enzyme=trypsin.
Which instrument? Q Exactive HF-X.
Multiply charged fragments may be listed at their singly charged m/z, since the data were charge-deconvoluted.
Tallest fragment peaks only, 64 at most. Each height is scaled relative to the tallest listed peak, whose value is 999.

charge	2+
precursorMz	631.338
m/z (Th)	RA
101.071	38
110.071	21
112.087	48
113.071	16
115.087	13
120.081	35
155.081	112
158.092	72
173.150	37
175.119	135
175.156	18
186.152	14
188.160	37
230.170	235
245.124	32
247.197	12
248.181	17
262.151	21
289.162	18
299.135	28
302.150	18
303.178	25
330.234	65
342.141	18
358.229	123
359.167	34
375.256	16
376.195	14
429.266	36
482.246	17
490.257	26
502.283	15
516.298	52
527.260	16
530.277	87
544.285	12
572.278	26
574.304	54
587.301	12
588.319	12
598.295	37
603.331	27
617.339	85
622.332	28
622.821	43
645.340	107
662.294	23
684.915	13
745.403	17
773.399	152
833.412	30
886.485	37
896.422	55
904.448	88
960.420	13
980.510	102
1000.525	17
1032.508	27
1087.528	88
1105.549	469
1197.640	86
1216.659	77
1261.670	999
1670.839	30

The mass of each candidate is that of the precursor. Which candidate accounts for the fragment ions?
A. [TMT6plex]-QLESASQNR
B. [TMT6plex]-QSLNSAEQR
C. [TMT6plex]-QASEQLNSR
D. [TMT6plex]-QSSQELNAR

C, [TMT6plex]-QASEQLNSR. The matched b and y ions number 4 for A, 4 for B, 13 for C and 3 for D.

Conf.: 99%
Fragment annotation: 175.119 (y1), 262.151 (y2), 376.195 (y3), 617.339 (y5), 833.412 (y7), 904.448 (y8), 358.229 (b1), 429.266 (b2), 516.298 (b3), 645.340 (b4), 773.399 (b5), 886.485 (b6), 1000.525 (b7), 158.092 (y1-NH3), 245.124 (y2-NH3), 359.167 (y3-NH3), 330.234 (a1), 745.403 (a5), 622.332 (p-H2O++), 622.821 (p-NH3++), 1261.670 (p), 101.071 (imm(Q)), 112.087 (imm(R-NH3)), 230.170 (whole tag)